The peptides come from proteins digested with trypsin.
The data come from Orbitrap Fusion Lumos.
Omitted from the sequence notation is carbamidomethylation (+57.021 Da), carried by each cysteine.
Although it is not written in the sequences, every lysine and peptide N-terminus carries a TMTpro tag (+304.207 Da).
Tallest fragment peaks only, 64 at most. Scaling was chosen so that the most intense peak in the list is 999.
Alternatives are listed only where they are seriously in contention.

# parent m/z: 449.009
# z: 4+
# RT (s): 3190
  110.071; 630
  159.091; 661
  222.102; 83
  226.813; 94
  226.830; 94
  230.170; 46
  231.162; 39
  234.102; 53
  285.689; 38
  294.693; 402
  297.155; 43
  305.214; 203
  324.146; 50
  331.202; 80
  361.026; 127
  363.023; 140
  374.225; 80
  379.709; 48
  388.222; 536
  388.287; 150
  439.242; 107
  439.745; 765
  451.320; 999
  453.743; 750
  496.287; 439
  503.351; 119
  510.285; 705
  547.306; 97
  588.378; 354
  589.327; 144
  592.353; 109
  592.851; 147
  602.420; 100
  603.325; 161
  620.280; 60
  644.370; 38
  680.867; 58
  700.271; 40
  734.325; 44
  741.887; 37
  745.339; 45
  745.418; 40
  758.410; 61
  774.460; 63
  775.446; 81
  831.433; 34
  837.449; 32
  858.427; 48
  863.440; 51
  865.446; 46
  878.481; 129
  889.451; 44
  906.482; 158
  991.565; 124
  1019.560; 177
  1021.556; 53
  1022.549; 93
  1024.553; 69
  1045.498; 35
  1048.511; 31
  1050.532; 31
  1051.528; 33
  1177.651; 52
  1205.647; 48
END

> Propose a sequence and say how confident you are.
RAENMLWHK, probability 99%

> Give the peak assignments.
451.320  y1
588.378  y2
294.693  y2(2+)
774.460  y3
231.162  b1(2+)
331.202  b3(2+)
388.222  b4(2+)
906.482  b5
453.743  b5(2+)
1019.560  b6
510.285  b6(2+)
1205.647  b7
603.325  b7(2+)
644.370  b3-NH3
758.410  b4-NH3
379.709  b4-NH3(2+)
889.451  b5-NH3
878.481  a5
991.565  a6
1177.651  a7
324.146  int WH
110.071  imm. H
159.091  imm. W
305.214  cleaved tag

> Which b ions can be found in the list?
b1, b3, b4, b5, b6 and b7.

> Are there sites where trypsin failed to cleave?
Yes; the enzyme missed 1, after R1.

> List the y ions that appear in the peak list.
y1, y2 and y3.

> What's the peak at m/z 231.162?
The peak at m/z 231.162 is the ion b1(2+), which here means the first residue (R), charge 2+.